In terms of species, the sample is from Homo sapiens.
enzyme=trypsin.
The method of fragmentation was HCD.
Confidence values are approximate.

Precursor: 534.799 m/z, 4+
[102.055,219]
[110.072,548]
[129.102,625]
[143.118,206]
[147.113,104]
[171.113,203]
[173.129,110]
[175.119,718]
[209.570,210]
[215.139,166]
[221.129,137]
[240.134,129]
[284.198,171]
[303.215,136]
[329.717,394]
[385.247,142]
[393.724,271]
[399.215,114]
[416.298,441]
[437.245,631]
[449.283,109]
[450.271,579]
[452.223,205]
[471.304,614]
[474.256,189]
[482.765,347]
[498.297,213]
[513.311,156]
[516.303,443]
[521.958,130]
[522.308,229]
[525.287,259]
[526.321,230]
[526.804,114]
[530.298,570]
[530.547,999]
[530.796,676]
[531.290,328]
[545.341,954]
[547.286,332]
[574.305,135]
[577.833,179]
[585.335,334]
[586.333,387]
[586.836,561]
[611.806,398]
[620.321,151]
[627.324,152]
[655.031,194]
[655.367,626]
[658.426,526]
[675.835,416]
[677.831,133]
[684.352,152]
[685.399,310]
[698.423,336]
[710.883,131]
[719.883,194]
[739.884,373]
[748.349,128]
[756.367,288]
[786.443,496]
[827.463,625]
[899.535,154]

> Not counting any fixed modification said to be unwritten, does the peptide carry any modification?
No modification to report.

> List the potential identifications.
LREVSLEHEEQKLELKR (confident, 99%)

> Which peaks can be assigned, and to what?
- 102.055: imm E
- 110.072: imm H
- 175.119: y1
- 303.215: y2
- 329.717: y5²⁺
- 385.247: y6-NH3²⁺
- 416.298: y3
- 437.245: y10³⁺
- 449.283: y7-NH3²⁺
- 474.256: b8-NH3²⁺
- 482.765: b8²⁺
- 498.297: b4
- 513.311: y8-H2O²⁺
- 522.308: y8²⁺
- 530.298: prec-H2O⁴⁺
- 530.547: prec-NH3⁴⁺
- 530.796: prec-NH3⁴⁺+i
- 531.290: b13³⁺
- 545.341: y4
- 547.286: b9²⁺
- 574.305: b14³⁺
- 577.833: y9-H2O²⁺
- 585.335: b5
- 586.836: y9²⁺
- 611.806: b10²⁺
- 655.367: y10²⁺
- 658.426: y5
- 675.835: b11²⁺
- 698.423: b6
- 710.883: y11-H2O²⁺
- 719.883: y11²⁺
- 739.884: b12²⁺
- 827.463: b7

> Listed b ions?
b4, b5, b6, b7, b8, b9, b10, b11, b12, b13 and b14.

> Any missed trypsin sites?
Count: 3. Location: after R2, K12 and K16.